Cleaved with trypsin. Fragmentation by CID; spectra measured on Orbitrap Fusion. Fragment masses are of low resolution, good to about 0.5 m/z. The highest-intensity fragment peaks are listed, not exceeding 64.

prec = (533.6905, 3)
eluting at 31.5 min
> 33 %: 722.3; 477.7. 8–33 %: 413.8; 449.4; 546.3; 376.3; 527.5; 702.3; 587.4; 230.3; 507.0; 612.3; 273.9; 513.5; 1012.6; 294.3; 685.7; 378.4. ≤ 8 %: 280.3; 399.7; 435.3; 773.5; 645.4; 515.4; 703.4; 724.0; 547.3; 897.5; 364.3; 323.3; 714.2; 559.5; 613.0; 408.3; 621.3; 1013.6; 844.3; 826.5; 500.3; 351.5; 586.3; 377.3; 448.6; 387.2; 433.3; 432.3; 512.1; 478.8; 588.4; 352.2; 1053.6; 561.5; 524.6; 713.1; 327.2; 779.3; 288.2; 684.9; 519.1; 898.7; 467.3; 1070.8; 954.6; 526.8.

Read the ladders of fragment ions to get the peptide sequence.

Neutral precursor mass: 1598.050 Da, from m/z 533.6905 at charge 3+.

For the y series, read from the C-terminus and start from water plus a proton (19.018):
y1 376.3: +357.3 = K(+229.16)
y(n) 546.3: +170.0 = a gap that may be A + V, or G + L/I (this step gives no order)
y(n) 645.4: +99.1 = V
y(n) 702.3: +56.9 = G
y(n) 773.5: +71.2 = A
y(n) 1012.6: +239.1 = an unresolved gap
Final y -> MH+: 586.5 = K(+229.16) with the terminal +229.16

b ions, from the N-terminus, starting at a proton (1.007):
b1 587.4: +586.4 = K(+229.16) with the terminal +229.16
b(n) 826.5: +239.1 = an unresolved gap
b(n) 897.5: +71.0 = A
b(n) 954.6: +57.1 = G
b(n) 1053.6: +99.0 = V
What is left from the last b ion to MH+ less water: 527.4 = an unresolved gap

What the steps support is [TMT6plex]-K[TMT6plex][239.1 Da]AGV[170.0 Da]K[TMT6plex]; they leave the rest open.

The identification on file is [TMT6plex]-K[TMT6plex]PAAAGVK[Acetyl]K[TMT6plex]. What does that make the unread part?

239.1: PAA, 239.127 by calculation
170.0: K[Acetyl], 170.106 by calculation
Whole peptide: calculated 1598.049 Da, measured 1598.050.

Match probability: 99%
Fragment ions: 477.7 b6++ | 413.8 b4++ | 449.4 b5++ | 546.3 y2+ | 376.3 y1+ | 527.5 b7++ | 702.3 y4+ | 587.4 b1+ | 507.0 y8++ | 612.3 b8++ | 273.9 y2++ | 1012.6 y8+ | 294.3 b1++ | 378.4 b3++ | 773.5 y5+ | 645.4 y3+ | 703.4 y4+ isotope | 547.3 y2+ isotope | 897.5 b5+ | 323.3 y3++ | 559.5 a1+ | 1013.6 y8+ isotope | 826.5 b4+ | 377.3 y1+ isotope | 387.2 y5++ | 588.4 b1+ isotope | 1053.6 b7+ | 898.7 b5+ isotope | 954.6 b6+